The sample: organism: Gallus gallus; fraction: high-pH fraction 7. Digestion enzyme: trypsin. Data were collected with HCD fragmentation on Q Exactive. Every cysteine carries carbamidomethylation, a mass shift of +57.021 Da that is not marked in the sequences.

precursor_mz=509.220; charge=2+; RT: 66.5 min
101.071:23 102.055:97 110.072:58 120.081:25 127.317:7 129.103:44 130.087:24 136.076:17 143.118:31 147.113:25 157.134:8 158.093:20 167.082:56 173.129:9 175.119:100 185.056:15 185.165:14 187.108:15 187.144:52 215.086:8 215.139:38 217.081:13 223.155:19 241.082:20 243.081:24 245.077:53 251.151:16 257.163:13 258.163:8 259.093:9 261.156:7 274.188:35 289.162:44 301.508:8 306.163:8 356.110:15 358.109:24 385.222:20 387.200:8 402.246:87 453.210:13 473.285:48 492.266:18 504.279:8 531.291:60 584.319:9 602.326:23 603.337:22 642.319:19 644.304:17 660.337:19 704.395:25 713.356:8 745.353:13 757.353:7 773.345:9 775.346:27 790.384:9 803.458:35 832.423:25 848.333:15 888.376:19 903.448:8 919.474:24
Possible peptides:
  (-17.03)-QMDEELNR - high
Modifications: cyclisation to pyroglutamate on the N-terminus
Chemical formula: C40H64N12O17S
Calculated monoisotopic mass: 1016.4233 Da
Bond coverage: 6 of 7
From protein: Deoxynucleotidyltransferase terminal-interacting protein 1 (DNTTIP1, A0A8V0YU04)
Species: Gallus gallus
Measured neutral mass: 1016.425 Da
Order not shown by the fragments: Q1-M2
Fragment annotation: 175.119: y1 | 102.055: Imm-E | 402.246: y3 | 531.291: y4 | 289.162: y2 | 243.081: b2 | 358.109: b3 | 101.071: Imm-Q | 385.222: y3-NH3 | 158.093: y1-NH3 | 642.319: y5-H2O | 660.337: y5 | 215.086: a2 | 757.353: y6-H2O